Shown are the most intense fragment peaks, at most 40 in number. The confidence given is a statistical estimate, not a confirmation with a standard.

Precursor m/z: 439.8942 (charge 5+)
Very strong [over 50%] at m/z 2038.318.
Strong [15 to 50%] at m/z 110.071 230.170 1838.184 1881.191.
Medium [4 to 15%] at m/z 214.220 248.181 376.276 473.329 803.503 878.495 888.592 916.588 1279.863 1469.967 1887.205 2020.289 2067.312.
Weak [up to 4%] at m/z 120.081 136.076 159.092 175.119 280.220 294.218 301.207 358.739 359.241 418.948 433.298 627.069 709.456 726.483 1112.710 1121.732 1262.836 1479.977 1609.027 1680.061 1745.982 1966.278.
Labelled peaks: y1 +K[+229.1629] 376.276 | y2 +P 473.329 | y4 +PR 726.483 | y7 +PVK[+229.1629] 1279.863 | y9 +SL 1479.977 | y10 +E 1609.027 | b1^2+ +[+229.1629]-K[+229.1629] 294.218 | b2^2+ +E 358.739 | b3 +S 803.503 | b4 +L 916.588 | b6 +PV 1112.710 | b7 +K[+229.1629] 1469.967 | y4-NH3 709.456 | y7-NH3 1262.836 | a4 888.592 | intact tag 230.170
Peptide: [+229.1629]-K[+229.1629]ESLPVK[+229.1629]PRPK[+229.1629]
Certainty: 0.99
Modified residues: a TMT 6/10/11-plex tag on the N-terminus, a TMT 6/10/11-plex tag on K1, a TMT 6/10/11-plex tag on K7 and a TMT 6/10/11-plex tag on K11; Molecular formula: C90[13C]16H183N21[15N]4O23; Monoisotopic mass: 2194.4337 Da; Error: +0.4 ppm; Intensity explained: 30%; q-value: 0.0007; Taxon: Homo sapiens

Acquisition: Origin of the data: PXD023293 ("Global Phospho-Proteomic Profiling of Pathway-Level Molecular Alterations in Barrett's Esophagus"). The sample is from Homo sapiens. Experimental condition: material: esophageal biopsy; multiplexed: Barrett's esophagus, paired adjacent normal and non-Barrett's control biopsies. The protease here was trypsin. Mass spectrometer used: Q Exactive HF-X. The software merged each recognised isotope cluster into one peak at charge 1.